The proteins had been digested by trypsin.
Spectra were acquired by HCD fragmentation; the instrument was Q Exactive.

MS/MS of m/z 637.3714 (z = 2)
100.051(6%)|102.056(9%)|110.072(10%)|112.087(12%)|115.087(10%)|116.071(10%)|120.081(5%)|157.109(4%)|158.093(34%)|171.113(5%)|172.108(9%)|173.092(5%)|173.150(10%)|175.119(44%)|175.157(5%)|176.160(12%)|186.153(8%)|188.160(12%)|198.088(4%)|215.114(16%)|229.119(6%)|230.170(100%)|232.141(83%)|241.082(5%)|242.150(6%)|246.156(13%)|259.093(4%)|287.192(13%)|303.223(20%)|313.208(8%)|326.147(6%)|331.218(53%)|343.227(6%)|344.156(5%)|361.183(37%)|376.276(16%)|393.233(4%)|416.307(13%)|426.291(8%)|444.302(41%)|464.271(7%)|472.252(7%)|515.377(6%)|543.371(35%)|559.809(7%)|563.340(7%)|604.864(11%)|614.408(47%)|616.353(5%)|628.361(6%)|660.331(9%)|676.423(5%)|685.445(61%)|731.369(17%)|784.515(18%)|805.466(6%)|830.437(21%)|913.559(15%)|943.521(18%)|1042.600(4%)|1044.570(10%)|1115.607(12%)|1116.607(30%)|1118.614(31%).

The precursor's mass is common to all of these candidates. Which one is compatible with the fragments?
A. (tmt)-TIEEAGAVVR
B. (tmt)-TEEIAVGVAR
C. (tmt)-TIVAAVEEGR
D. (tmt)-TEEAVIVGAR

C, (tmt)-TIVAAVEEGR. Matched fragment ions of the b and y series: 5 for A, 6 for B, 15 for C and 8 for D.

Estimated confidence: 99%
Matched peaks: 102.056 Imm-E; 112.087 Imm-R-NH3; 157.109 y1-H2O; 158.093 y1-NH3; 171.113 VA internal; 175.119 y1; 215.114 y2-NH3; 229.119 VE internal; 230.170 tag ion; 232.141 y2; 241.082 EE-H2O internal; 242.150 VAA internal; 259.093 EE internal; 303.223 a1; 331.218 b1; 344.156 y3-NH3; 361.183 y3; 416.307 a2; 426.291 b2-H2O; 444.302 b2; 515.377 a3; 543.371 b3; 614.408 b4; 628.361 parent-H2O^2; 660.331 y6; 685.445 b5; 731.369 y7; 784.515 b6; 830.437 y8; 913.559 b7; 943.521 y9; 1042.600 b8